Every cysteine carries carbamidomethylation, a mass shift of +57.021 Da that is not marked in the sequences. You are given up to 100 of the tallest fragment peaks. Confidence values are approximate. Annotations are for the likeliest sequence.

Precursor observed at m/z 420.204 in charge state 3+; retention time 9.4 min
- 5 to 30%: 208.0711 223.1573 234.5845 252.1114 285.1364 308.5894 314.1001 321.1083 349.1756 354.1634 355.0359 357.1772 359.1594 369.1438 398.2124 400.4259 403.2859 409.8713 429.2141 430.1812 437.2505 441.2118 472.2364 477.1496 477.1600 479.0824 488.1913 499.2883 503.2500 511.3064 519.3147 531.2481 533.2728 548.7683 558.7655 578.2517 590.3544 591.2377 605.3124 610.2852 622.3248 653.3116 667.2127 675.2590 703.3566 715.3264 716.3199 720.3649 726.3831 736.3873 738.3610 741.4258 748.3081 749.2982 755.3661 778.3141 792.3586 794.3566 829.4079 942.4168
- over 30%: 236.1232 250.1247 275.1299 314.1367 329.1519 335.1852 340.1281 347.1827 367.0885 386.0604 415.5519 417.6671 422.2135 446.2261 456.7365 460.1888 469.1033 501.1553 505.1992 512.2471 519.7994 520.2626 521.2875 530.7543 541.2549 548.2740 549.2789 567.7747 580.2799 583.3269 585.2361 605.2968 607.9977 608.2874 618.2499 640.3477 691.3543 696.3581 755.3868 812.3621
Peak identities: 398.21 y(3) | 511.31 y(4) | 640.35 y(5) | 446.23 y(7)²⁺ | 548.27 y(9)²⁺ | 748.31 b(6) | 622.32 y(5)-H2O | 736.39 y(6)-H2O
Best hit: YGFHNEINHK
P(correct): 0.90
Also possible: none
Mods: none
Elemental formula: C57H79N17O16
Intensity explained: 8%
Cleavages seen: 5 of 9
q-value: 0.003
Precursor neutral mass: 1257.590 Da
Residues the ladder does not order: G2-F3, H4-N5, N8-K10

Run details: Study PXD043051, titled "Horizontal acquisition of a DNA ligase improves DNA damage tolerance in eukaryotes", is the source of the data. The sample material stems from Adineta vaga. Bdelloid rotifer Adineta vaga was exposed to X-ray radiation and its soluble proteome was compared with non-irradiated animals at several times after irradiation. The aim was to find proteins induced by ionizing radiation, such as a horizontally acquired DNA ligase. The digestion used trypsin. Instrument of acquisition: timsTOF Pro.